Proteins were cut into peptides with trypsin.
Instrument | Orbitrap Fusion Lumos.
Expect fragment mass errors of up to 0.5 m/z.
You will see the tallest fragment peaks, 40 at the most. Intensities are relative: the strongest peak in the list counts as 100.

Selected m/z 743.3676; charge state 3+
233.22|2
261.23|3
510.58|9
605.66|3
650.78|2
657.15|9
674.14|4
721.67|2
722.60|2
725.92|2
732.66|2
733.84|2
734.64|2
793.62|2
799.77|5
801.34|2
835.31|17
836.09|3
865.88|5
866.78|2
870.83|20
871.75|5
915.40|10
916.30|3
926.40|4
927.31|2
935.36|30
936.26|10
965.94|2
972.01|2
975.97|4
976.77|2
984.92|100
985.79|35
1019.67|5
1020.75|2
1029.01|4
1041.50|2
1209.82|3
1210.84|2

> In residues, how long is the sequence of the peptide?
Peptide length = 20 residues.

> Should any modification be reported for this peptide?
No reportable modification.

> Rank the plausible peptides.
#1 FIVEAANHPTEPEADEIFAK 99%

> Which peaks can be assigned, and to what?
y18++ 984.92, y17++ 935.36, y16++ 870.83, y15++ 835.31, y9++ 510.58, y18+++ 657.15, y9 1019.67, y14++ 799.77, y12++ 674.14, b11 1209.82, b11++ 605.66, b2 261.23, a2 233.22, b11 M+1 1210.84, y9 M+1 1020.75

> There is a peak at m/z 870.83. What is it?
m/z 870.83 is due to y16++, that is, the last 16 residues (AANHPTEPEADEIFAK), charge 2+.